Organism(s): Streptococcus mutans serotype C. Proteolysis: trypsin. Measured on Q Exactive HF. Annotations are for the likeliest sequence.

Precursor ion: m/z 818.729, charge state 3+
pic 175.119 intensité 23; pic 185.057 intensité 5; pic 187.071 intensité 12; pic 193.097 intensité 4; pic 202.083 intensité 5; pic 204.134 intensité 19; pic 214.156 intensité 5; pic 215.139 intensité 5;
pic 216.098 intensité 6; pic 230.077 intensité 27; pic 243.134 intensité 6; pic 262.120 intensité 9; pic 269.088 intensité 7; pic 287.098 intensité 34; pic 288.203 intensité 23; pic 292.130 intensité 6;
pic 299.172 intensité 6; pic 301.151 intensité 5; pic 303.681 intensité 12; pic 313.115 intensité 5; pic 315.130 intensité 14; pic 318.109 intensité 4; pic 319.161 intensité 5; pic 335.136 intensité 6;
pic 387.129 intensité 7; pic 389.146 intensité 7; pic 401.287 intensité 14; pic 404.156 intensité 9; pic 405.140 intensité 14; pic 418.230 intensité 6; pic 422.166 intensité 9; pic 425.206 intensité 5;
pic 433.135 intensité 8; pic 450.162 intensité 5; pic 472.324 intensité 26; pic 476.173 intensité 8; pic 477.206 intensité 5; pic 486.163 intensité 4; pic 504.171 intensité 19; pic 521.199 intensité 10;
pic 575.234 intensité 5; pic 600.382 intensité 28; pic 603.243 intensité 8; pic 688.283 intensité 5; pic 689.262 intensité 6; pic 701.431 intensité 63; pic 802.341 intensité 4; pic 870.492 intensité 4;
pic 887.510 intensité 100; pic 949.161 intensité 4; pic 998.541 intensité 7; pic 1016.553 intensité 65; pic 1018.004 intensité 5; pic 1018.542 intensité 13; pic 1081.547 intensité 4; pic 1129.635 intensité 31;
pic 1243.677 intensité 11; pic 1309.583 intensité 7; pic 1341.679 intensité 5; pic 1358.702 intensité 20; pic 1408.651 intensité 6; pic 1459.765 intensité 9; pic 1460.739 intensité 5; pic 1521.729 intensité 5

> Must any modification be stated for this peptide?
Yes, list deamidation on N12.

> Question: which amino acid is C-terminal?
Arginine, i.e. R.

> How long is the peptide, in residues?
A total of 22 residues.

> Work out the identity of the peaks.
175.119 → y1
288.203 → y2
401.287 → y3
472.324 → y4
600.382 → y5
701.431 → y6
887.510 → y7
1016.553 → y8
1129.635 → y9
1243.677 → y10
1358.702 → y11
1459.765 → y12
230.077 → b2
287.098 → b3
450.162 → b4
521.199 → b5
998.541 → y8-H2O
1341.679 → y11-NH3
269.088 → b3-H2O
433.135 → b4-NH3
504.171 → b5-NH3
603.243 → b6-NH3
202.083 → a2
422.166 → a4
215.139 → LE-CO internal
216.098 → NT internal
243.134 → LE internal
262.120 → FN internal
292.130 → GYA internal
301.151 → TQA internal
335.136 → NGY internal

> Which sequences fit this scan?
DNGYAVGGFNTN(deam)NLEWTQAILR, very likely, 85%; DNGYAVGGFNTNN(deam)LEWTQAILR, long shot, 10%
The fragments leave the site open.

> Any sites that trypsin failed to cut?
No.

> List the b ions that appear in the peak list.
b2, b3, b4 and b5.

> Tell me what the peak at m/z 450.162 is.
The ion at m/z 450.162 is b4, corresponding to the first 4 residues (DNGY), charge 1+.

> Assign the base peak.
m/z 887.510 corresponds to y7, i.e. the last 7 residues (WTQAILR), charge 1+.